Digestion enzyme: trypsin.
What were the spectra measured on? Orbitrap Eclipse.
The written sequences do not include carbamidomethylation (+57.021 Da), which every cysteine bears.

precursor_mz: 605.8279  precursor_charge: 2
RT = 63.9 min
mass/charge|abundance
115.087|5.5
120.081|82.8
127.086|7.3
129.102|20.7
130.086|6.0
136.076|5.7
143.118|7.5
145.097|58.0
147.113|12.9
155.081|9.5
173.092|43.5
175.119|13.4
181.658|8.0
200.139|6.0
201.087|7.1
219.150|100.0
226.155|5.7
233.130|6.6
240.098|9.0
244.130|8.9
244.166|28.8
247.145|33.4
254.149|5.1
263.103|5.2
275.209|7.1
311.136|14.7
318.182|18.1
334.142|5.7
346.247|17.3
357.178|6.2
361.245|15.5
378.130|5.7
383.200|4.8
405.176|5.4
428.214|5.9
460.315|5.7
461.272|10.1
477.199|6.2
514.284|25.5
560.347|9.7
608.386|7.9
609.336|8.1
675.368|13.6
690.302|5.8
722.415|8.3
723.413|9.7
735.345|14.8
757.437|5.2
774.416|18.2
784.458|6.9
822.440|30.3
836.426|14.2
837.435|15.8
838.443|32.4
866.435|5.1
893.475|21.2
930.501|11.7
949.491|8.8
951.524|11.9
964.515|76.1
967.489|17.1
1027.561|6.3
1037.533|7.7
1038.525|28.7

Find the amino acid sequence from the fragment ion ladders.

The precursor has m/z 605.8279 and charge 2+, which gives a neutral mass of 1209.641 Da.

Series: y; read from: C-terminus; start: water plus a proton (19.018):
y1 147.113: +128.095 = K
y2 275.209: +128.096 = K
y3 346.247: +71.038 = A
y4 461.272: +115.025 = D
y5 560.347: +99.075 = V
y6 675.368: +115.021 = D
y7 822.440: +147.072 = F
y8 893.475: +71.035 = A
y9 964.515: +71.040 = A
From the last y ion up to MH+: 246.13 = a gap, perhaps F + V

b-ion series, N-terminus onward, starting at 1.007 (a proton):
b2 247.145: +246.138 = a gap, perhaps F + V
b3 318.182: +71.037 = A

The steps fix [gap 246.138]AAFDVDAKK, where a mass stands for residues that they leave open.

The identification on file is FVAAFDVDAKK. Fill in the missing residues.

246.138 Da is FV, whose residues add up to 246.137.
The whole peptide comes to 1209.639 Da, against 1209.641 measured.

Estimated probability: 0.99
Fragment annotation: a_2 219.150; immonium F 120.081; y_9 964.515; b_2 247.145; y_7 822.440; y_8 893.475; y_1-H2O 129.102; b_3 318.182; y_3 346.247; y_6 675.368; y_1 147.113; y_4 461.272; y_5 560.347; y_2 275.209; internal-FDVD 477.199; internal-AK 200.139; y_1-NH3 130.086; internal-AFD 334.142; internal-AAFD 405.176; internal-FD 263.103